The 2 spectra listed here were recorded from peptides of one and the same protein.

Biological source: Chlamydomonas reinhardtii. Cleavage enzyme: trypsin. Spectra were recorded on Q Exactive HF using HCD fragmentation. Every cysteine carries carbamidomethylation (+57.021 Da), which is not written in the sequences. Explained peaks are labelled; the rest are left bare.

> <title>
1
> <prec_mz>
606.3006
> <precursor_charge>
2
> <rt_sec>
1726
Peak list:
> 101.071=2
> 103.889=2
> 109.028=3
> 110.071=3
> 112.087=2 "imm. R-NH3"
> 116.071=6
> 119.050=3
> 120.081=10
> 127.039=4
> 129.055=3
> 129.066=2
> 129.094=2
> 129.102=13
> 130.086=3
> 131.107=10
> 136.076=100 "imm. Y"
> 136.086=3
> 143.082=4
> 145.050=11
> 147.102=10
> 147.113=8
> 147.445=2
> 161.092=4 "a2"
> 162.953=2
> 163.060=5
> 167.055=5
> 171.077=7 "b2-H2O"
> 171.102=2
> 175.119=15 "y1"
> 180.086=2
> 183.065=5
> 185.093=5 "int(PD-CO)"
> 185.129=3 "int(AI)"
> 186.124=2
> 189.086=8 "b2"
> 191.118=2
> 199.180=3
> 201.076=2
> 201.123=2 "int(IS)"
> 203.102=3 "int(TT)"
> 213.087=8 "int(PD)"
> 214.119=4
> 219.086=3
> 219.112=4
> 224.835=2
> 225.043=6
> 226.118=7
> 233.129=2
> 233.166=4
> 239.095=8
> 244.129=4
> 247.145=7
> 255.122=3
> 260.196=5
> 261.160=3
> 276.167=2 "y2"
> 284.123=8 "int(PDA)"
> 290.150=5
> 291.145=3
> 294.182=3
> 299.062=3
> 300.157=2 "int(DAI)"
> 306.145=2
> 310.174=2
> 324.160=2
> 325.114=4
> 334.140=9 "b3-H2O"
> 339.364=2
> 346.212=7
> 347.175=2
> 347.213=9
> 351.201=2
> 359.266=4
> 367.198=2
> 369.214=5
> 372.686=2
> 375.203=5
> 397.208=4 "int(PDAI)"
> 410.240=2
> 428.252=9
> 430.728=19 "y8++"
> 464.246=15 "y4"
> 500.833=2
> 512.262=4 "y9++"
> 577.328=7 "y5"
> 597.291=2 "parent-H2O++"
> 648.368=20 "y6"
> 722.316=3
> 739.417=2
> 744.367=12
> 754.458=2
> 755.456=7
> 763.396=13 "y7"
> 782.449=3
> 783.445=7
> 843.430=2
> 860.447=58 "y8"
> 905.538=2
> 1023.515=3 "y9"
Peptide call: STYPDAISTTR, probability 99%

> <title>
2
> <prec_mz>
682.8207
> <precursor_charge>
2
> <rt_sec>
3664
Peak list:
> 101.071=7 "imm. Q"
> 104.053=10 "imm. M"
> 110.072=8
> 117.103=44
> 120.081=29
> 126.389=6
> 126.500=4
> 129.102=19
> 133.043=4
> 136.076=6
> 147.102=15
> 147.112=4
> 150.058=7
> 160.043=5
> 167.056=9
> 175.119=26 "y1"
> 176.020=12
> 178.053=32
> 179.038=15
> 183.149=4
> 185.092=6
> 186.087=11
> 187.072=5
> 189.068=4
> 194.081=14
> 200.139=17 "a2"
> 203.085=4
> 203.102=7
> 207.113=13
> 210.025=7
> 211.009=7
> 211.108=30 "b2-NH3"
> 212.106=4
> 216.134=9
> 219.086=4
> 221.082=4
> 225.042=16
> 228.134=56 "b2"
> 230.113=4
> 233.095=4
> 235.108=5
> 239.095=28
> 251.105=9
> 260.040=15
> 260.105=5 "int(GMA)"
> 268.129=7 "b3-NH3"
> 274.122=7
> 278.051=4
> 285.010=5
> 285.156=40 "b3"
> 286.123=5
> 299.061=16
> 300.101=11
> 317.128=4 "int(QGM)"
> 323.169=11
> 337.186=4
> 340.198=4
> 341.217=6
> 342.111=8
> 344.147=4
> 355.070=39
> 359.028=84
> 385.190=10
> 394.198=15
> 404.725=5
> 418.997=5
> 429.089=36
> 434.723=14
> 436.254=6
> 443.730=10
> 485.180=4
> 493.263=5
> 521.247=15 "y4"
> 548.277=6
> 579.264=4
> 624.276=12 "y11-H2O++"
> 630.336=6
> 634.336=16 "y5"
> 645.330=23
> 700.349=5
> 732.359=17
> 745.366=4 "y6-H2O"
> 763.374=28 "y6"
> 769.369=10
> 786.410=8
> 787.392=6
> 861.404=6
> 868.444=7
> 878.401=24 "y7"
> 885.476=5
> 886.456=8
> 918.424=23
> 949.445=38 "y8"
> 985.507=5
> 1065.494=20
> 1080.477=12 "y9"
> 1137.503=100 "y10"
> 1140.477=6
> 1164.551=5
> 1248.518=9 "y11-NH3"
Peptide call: VQGMADELNTMR, probability 99%

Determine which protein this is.
Flagellar associated protein (CHLRE_12g518050v5, A0A2K3D3W4).

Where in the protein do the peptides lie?
STYPDAISTTR (335-345), VQGMADELNTMR (641-652).

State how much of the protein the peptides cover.
Coverage = 23/1468 residues = 2%.